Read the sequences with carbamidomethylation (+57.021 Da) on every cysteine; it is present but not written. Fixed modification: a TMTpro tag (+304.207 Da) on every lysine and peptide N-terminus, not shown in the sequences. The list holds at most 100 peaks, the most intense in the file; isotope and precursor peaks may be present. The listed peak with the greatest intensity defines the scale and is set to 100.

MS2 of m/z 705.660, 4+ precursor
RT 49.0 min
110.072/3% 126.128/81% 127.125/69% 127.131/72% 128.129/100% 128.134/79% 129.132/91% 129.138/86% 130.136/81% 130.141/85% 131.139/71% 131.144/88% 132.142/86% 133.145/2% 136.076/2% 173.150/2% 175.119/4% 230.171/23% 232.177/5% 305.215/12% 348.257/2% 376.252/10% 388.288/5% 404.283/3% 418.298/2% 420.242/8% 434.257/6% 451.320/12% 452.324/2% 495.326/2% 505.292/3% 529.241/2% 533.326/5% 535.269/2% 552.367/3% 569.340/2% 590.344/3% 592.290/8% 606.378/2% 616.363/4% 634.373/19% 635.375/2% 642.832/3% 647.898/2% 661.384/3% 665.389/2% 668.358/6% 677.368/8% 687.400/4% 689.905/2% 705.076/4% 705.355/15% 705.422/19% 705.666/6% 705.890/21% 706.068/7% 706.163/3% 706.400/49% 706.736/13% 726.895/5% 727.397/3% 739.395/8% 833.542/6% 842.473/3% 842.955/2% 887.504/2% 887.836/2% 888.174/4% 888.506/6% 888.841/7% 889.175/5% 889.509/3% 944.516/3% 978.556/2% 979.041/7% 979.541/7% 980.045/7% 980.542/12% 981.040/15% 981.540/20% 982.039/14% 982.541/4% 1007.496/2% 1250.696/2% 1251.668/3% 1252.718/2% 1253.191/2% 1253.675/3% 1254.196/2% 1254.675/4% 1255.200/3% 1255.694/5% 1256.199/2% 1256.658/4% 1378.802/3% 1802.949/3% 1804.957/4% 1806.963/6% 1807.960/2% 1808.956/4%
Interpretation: AAKEEAEDVAEANKK (90%)
PTMs: only the fixed ones
Formula: C98[13C]28H211N23[15N]8O39
Explained intensity: 69%
Residues the ladder does not order: A2-E5, A6-D8, V9-K14
Ion assignments:
| m/z | ion |
|---|---|
| 128.129 | tag reporter |
| 129.132 | tag reporter |
| 131.144 | tag reporter |
| 129.138 | tag reporter |
| 132.142 | tag reporter |
| 130.141 | tag reporter |
| 126.128 | tag reporter |
| 130.136 | tag reporter |
| 128.134 | tag reporter |
| 127.131 | tag reporter |
| 131.139 | tag reporter |
| 127.125 | tag reporter |
| 451.320 | y1 |
| 305.215 | whole tag |
| 376.252 | b1 |
| 705.666 | precursor⁴⁺ |
| 726.895 | b8²⁺ |
| 1804.957 | b12-H2O |
| 727.397 | b8²⁺ iso1 |
| 348.257 | a1 |
| 569.340 | b5²⁺ |
| 452.324 | y1 iso1 |
| 133.145 | tag reporter |
Probable second peptide in the scan: EAYAPYERPALTK [z=3] - b2 505.292, y2 552.367, b3 668.358, b4 739.395, y5 833.542, y9 1378.802

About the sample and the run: Sample species: Arabidopsis thaliana. The protease used was trypsin. Mass spectrometer: Q Exactive HF. Fragmentation method: HCD.